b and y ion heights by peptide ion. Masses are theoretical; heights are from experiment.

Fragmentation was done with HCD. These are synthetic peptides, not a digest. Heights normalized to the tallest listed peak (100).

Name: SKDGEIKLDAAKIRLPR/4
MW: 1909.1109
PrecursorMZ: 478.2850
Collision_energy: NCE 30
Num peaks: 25
175.119 5 y(1)
216.134 9 b(2)
272.172 2 y(2)
331.161 4 b(3)
379.706 1 b(7)++
384.912 4 y(10)+++
385.256 5 y(3)
388.183 1 b(4)
391.772 1 y(6)++
427.610 9 y(11)+++
436.248 3 b(8)++
462.809 21 y(8)++
465.305 19 y(12)+++
493.761 2 b(9)++
508.319 1 y(13)+++
517.225 8 b(5)
520.322 37 y(9)++
527.326 21 y(14)+++
565.669 100 y(15)+++
576.864 55 y(10)++
608.367 5 y(16)+++
630.309 6 b(6)
640.912 17 y(11)++
697.454 3 y(12)++
758.404 2 b(7)

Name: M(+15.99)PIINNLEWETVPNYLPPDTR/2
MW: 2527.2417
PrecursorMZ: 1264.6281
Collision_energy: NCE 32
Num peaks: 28
175.119 4 y(1)
245.095 12 b(2)
276.167 51 y(2)
358.180 23 b(3)
391.194 4 y(3)
488.246 7 y(4)
585.299 100 y(5)
585.307 100 b(5)
586.309 22 y(10)++
698.383 11 y(6)
699.349 5 b(6)
812.433 5 b(7)
861.446 4 y(7)
941.476 5 b(8)
975.489 2 y(8)
1072.542 71 y(9)
1127.555 2 b(9)
1171.611 8 y(10)
1256.598 4 b(10)
1272.658 11 y(11)
1357.646 1 b(11)
1401.701 9 y(12)
1456.714 1 b(12)
1587.780 11 y(13)
1716.823 7 y(14)
1829.907 2 y(15)
1943.950 2 y(16)
1943.957 2 b(16)

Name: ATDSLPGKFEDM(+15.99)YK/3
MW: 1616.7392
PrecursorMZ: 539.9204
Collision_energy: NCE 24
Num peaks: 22
147.113 1 y(1)
173.092 26 b(2)
288.119 3 b(3)
310.176 1 y(2)
375.151 4 b(4)
385.706 1 b(8)++
424.678 1 y(6)++
457.212 4 y(3)
488.235 3 b(5)
488.726 1 y(7)++
517.237 2 y(8)++
565.763 90 y(9)++
572.238 2 y(4)
622.305 10 y(10)++
665.821 23 y(11)++
701.281 2 y(5)
723.334 100 y(12)++
773.858 19 y(13)++
848.349 3 y(6)
976.444 1 y(7)
1033.466 1 y(8)
1130.519 5 y(9)

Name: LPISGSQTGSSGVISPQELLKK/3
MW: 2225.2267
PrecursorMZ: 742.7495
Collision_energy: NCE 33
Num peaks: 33
147.113 24 y(1)
211.144 59 b(2)
275.208 17 y(2)
324.228 13 b(3)
388.292 11 y(3)
411.260 9 b(4)
428.269 55 y(7)++
471.785 32 y(8)++
501.376 13 y(4)
606.372 4 y(11)++
630.419 10 y(5)
649.888 4 y(12)++
683.372 14 b(7)
758.477 6 y(6)
772.438 5 y(15)++
784.420 8 b(8)
841.441 11 b(9)
855.530 94 y(7)
879.983 5 y(17)++
908.494 8 y(18)++
928.473 8 b(10)
942.562 100 y(8)
952.010 28 y(19)++
1008.552 12 y(20)++
1015.505 5 b(11)
1055.646 56 y(9)
1057.079 5 y(21)++
1072.527 37 b(12)
1171.595 23 b(13)
1298.768 10 y(12)
1385.800 4 y(13)
1442.821 6 y(14)
1543.869 4 y(15)

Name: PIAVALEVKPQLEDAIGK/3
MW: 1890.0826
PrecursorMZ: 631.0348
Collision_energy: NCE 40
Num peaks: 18
147.113 66 y(1)
159.113 10 y(3)++
204.134 79 y(2)
211.144 100 b(2)
282.181 90 b(3)
317.218 14 y(3)
381.250 14 b(4)
388.255 14 y(4)
452.287 16 b(5)
485.764 8 y(9)++
503.282 16 y(5)
549.811 7 y(10)++
599.346 4 y(11)++
632.325 9 y(6)
745.409 13 y(7)
873.468 6 y(8)
970.520 41 y(9)
1098.615 9 y(10)

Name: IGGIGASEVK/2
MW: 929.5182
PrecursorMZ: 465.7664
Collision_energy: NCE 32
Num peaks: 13
147.113 5 y(1)
171.113 22 b(2)
228.134 27 b(3)
246.181 12 y(2)
341.218 1 b(4)
352.203 1 y(7)++
375.224 3 y(3)
462.256 10 y(4)
533.293 7 y(5)
590.314 64 y(6)
703.398 7 y(7)
760.420 31 y(8)
817.441 100 y(9)

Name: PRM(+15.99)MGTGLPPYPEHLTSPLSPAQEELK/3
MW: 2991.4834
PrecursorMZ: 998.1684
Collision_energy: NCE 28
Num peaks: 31
147.113 20 y(1)
260.197 24 y(2)
389.239 19 y(3)
479.236 18 b(9)++
518.282 13 y(4)
527.762 9 b(10)++
646.341 12 y(5)
775.415 19 y(14)++
790.871 45 b(14)++
814.430 60 y(7)
847.413 51 b(15)++
860.412 100 b(8)
888.462 36 y(16)++
897.937 29 b(16)++
901.463 37 y(8)
941.453 22 b(17)++
957.464 13 b(9)
969.994 10 y(17)++
989.979 24 b(18)++
1014.547 14 y(9)
1046.521 11 b(19)++
1067.047 44 y(19)++
1090.037 20 b(20)++
1111.599 96 y(10)
1198.631 42 y(11)
1217.581 47 b(11)
1238.112 15 b(23)++
1299.679 72 y(12)
1367.154 19 b(25)++
1412.763 36 y(13)
1443.676 19 b(13)

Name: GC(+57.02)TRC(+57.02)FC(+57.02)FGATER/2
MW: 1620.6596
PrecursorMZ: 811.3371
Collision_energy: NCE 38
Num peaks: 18
175.119 100 y(1)
218.059 33 b(2)
304.162 14 y(2)
405.209 5 y(3)
475.208 17 b(4)
533.268 31 y(5)
635.239 5 b(5)
652.287 5 y(10)++
680.336 24 y(6)
702.811 16 y(11)++
782.307 7 b(6)
840.367 43 y(7)
942.338 12 b(7)
987.435 37 y(8)
1089.406 5 b(8)
1146.428 17 b(9)
1147.466 54 y(9)
1217.465 12 b(10)

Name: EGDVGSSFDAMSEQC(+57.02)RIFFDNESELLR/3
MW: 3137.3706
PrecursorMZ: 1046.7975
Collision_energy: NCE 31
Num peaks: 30
175.119 32 y(1)
187.071 8 b(2)
288.203 2 y(2)
302.098 100 b(3)
401.167 9 b(4)
401.287 17 y(3)
458.188 12 b(5)
530.330 3 y(4)
545.220 8 b(6)
617.362 16 y(5)
632.252 5 b(7)
746.404 3 y(6)
769.902 5 y(12)++
849.917 6 y(13)++
860.447 60 y(7)
894.348 2 b(9)
913.946 9 y(14)++
965.385 2 b(10)
975.474 10 y(8)
978.468 4 y(15)++
1021.984 21 y(16)++
1087.504 15 y(17)++
1122.543 10 y(9)
1123.022 21 y(18)++
1254.070 9 y(20)++
1269.611 11 y(10)
1297.586 9 y(21)++
1341.102 5 y(22)++
1369.613 14 y(23)++
1382.695 4 y(11)

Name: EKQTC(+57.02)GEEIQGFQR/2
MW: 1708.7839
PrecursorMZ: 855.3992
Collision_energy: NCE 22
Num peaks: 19
175.119 31 y(1)
258.145 36 b(2)
303.178 33 y(2)
386.203 71 b(3)
487.251 26 b(4)
507.267 74 y(4)
635.326 97 y(5)
647.282 41 b(5)
726.830 81 y(12)++
748.410 63 y(6)
790.878 68 y(13)++
877.453 64 y(7)
962.388 38 b(8)
1063.517 100 y(9)
1075.472 54 b(9)
1203.531 35 b(10)
1223.547 73 y(10)
1324.595 84 y(11)
1452.654 42 y(12)

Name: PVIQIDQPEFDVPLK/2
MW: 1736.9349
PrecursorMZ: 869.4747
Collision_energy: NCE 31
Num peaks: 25
147.113 16 y(1)
197.128 100 b(2)
260.197 6 y(2)
310.213 39 b(3)
357.250 86 y(3)
438.271 56 b(4)
456.318 33 y(4)
551.355 21 b(5)
571.345 7 y(5)
666.382 15 b(6)
714.872 3 y(12)++
718.413 8 y(6)
771.414 4 y(13)++
794.441 19 b(7)
847.456 5 y(7)
944.509 53 y(8)
1020.536 4 b(9)
1072.567 19 y(9)
1167.604 4 b(10)
1187.594 50 y(10)
1282.631 9 b(11)
1300.678 37 y(11)
1381.700 6 b(12)
1428.737 20 y(12)
1541.821 13 y(13)

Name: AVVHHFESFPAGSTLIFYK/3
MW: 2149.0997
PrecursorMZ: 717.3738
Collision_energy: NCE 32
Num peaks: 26
147.113 41 y(1)
171.113 34 b(2)
310.176 32 y(2)
346.187 11 b(6)++
407.240 26 b(4)
410.709 38 b(7)++
454.225 58 b(8)++
457.245 52 y(3)
527.759 12 b(9)++
544.299 49 b(5)
548.805 100 y(10)++
570.329 25 y(4)
576.285 21 b(10)++
611.804 21 b(11)++
622.340 7 y(11)++
683.413 13 y(5)
691.367 26 b(6)
784.460 16 y(6)
820.410 38 b(7)
871.492 18 y(7)
907.442 41 b(8)
928.514 95 y(8)
999.551 73 y(9)
1054.510 43 b(9)
1096.604 74 y(10)
1151.563 20 b(10)

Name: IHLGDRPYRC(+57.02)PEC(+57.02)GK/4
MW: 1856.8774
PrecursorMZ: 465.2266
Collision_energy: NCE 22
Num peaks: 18
147.113 1 y(1)
204.134 1 y(2)
251.150 17 b(2)
346.696 1 b(6)++
364.165 1 y(3)
364.234 3 b(3)
423.549 1 b(10)+++
441.541 3 y(10)+++
479.884 1 y(11)+++
493.208 1 y(4)
498.891 16 y(12)+++
536.585 100 y(13)+++
571.265 2 b(14)+++
582.272 41 y(14)+++
583.758 3 y(9)++
590.260 1 y(5)
747.832 1 y(12)++
804.375 1 y(13)++